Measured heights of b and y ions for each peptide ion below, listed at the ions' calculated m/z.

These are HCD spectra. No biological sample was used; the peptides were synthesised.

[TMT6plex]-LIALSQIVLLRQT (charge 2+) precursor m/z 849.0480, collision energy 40
- {248.124, 7} [y2]
- {343.254, 100} [b1]
- {404.225, 6} [y3]
- {456.338, 49} [b2]
- {527.375, 49} [b3]
- {630.393, 7} [y5]
- {640.460, 23} [b4]
- {725.490, 10} [b11(2+)]
- {727.492, 8} [b5]
- {729.462, 8} [y6]
- {855.550, 39} [b6]
- {968.634, 18} [b7]
- {970.604, 8} [y8]
- {1057.636, 15} [y9]
- {1067.703, 11} [b8]
- {1170.720, 12} [y10]
- {1180.787, 8} [b9]
- {1241.758, 33} [y11]
- {1354.842, 28} [y12]

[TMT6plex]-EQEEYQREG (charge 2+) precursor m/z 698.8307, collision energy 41
- {359.213, 29} [b1]
- {361.183, 9} [y3]
- {487.271, 29} [b2]
- {489.242, 10} [y4]
- {596.793, 10} [b7(2+)]
- {616.314, 56} [b3]
- {652.305, 29} [y5]
- {661.315, 3} [b8(2+)]
- {745.357, 100} [b4]
- {781.348, 24} [y6]
- {908.420, 32} [b5]
- {910.390, 12} [y7]
- {1036.479, 21} [b6]
- {1038.449, 30} [y8]

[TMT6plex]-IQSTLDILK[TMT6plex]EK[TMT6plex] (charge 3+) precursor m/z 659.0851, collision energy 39
- {343.254, 46} [b1]
- {376.276, 46} [y1]
- {431.792, 8} [y3(2+)]
- {471.313, 23} [b2]
- {488.334, 15} [y4(2+)]
- {505.318, 23} [y2]
- {544.876, 100} [y5(2+)]
- {558.345, 15} [b3]
- {602.389, 8} [y6(2+)]
- {658.931, 69} [y7(2+)]
- {709.455, 8} [y8(2+)]
- {735.968, 8} [b9(2+)]
- {752.971, 15} [y9(2+)]
- {772.477, 8} [b5]
- {800.490, 15} [b10(2+)]
- {817.000, 31} [y10(2+)]
- {862.576, 15} [y3]
- {887.504, 62} [b6]

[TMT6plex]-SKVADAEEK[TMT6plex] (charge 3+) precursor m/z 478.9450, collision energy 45
- {376.276, 54} [y1]
- {445.297, 100} [b2]
- {505.318, 39} [y2]
- {544.366, 23} [b3]
- {615.403, 5} [b4]
- {634.361, 12} [y3]
- {705.398, 8} [y4]
- {730.430, 9} [b5]
- {820.425, 4} [y5]

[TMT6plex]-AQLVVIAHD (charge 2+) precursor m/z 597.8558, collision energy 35
- {271.104, 100} [y2]
- {301.207, 6} [b1]
- {342.141, 43} [y3]
- {429.266, 7} [b2]
- {455.225, 13} [y4]
- {531.337, 19} [b8(2+)]
- {542.350, 19} [b3]
- {554.293, 5} [y5]
- {641.418, 59} [b4]
- {740.487, 97} [b5]
- {853.571, 61} [b6]
- {924.608, 78} [b7]

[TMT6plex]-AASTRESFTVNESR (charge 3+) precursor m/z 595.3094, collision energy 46
- {175.119, 37} [y1]
- {262.151, 100} [y2]
- {301.207, 54} [b1]
- {358.716, 20} [b5(2+)]
- {372.244, 68} [b2]
- {391.194, 8} [y3]
- {423.238, 8} [b6(2+)]
- {459.276, 70} [b3]
- {466.754, 27} [b7(2+)]
- {505.237, 29} [y4]
- {540.288, 44} [b8(2+)]
- {560.324, 26} [b4]
- {604.305, 27} [y5]
- {612.802, 4} [y10(2+)]
- {697.367, 23} [b11(2+)]
- {705.353, 32} [y6]
- {742.360, 4} [y13(2+)]
- {805.405, 6} [b13(2+)]
- {852.421, 12} [y7]
- {939.453, 19} [y8]
- {1068.496, 14} [y9]

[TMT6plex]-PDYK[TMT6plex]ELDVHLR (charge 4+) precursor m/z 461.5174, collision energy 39
- {175.119, 41} [y1]
- {213.135, 81} [y3(2+)]
- {262.669, 33} [y4(2+)]
- {288.203, 58} [y2]
- {320.182, 2} [y5(2+)]
- {425.262, 61} [y3]
- {441.246, 4} [y7(2+)]
- {442.250, 74} [b2]
- {481.789, 76} [b4(2+)]
- {524.330, 34} [y4]
- {546.310, 70} [b5(2+)]
- {602.853, 10} [b6(2+)]
- {605.313, 8} [b3]
- {619.875, 5} [y8(2+)]
- {639.357, 34} [y5]
- {660.366, 100} [b7(2+)]
- {709.900, 3} [b8(2+)]
- {752.441, 7} [y6]
- {758.920, 3} [y10(2+)]
- {881.484, 5} [y7]

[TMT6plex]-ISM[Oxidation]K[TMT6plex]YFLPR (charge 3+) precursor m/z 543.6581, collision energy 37
- {175.119, 100} [y1]
- {272.172, 21} [y2]
- {343.254, 28} [b1]
- {385.256, 12} [y3]
- {430.286, 8} [b2]
- {467.793, 18} [b4(2+)]
- {526.826, 18} [y6(2+)]
- {532.324, 12} [y4]
- {549.325, 16} [b5(2+)]
- {622.859, 28} [b6(2+)]
- {679.401, 18} [b7(2+)]
- {695.388, 24} [y5]
- {727.928, 13} [b8(2+)]